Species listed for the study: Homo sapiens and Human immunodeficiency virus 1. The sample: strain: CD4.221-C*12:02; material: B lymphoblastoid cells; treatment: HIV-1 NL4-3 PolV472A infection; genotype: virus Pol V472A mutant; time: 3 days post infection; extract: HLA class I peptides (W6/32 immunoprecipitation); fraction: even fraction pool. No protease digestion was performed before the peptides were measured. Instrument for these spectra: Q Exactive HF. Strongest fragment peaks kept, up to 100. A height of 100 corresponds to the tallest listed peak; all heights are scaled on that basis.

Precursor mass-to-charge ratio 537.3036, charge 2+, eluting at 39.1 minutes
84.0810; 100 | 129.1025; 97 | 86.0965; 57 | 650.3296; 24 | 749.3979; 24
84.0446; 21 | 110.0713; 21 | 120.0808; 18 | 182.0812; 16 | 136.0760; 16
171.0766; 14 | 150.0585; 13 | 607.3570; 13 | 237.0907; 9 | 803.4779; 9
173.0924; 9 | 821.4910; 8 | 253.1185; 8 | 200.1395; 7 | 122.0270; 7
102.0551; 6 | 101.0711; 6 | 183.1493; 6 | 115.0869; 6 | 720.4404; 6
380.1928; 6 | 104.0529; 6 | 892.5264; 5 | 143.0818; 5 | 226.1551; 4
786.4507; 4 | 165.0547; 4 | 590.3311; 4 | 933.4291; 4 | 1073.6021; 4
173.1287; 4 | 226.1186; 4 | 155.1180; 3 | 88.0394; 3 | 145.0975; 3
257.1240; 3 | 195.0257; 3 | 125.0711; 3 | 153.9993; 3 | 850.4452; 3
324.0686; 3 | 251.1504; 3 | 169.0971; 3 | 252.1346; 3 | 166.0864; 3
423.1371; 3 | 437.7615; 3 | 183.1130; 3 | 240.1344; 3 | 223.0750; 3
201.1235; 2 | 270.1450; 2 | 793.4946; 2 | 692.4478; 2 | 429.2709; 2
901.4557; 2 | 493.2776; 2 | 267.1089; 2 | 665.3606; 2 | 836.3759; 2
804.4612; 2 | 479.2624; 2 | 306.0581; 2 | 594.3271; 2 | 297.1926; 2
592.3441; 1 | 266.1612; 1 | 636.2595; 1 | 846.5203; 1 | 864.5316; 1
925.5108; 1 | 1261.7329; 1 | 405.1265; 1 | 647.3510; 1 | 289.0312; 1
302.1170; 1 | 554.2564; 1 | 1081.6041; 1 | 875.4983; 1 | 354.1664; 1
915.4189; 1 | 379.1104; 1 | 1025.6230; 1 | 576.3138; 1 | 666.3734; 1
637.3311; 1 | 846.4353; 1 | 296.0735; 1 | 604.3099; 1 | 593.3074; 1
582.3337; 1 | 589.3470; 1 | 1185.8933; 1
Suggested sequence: KVIEHITAY, 99%
Mods: none
Error: +0.9 ppm
Explained intensity: 46%
Bonds covered: 6 of 8
From protein: Clathrin heavy chain linker domain-containing protein 1 (CLHC1, Q8NHS4)
Organism: Homo sapiens
Observed mass: 1072.593 Da
Peak annotations: imm. E-H2O at 84.0446, imm. K-NH3 at 84.0810, imm. L/I at 86.0965, imm. E at 102.0551, imm. H at 110.0713, imm. Y at 136.0760, y1 at 182.0812, y2 at 253.1185, y3 at 354.1664, internal IEH at 380.1928, b8-H2O++ at 437.7615, internal VIEH at 479.2624, internal IEHI at 493.2776, b5-H2O at 589.3470, b5-NH3 at 590.3311, y5 at 604.3099, b5 at 607.3570, a6 at 692.4478, b6 at 720.4404, a7 at 793.4946, b7-H2O at 803.4779, b7-NH3 at 804.4612, b7 at 821.4910, y7 at 846.4353, a8 at 864.5316, b8-NH3 at 875.4983, b8 at 892.5264, precursor at 1073.6021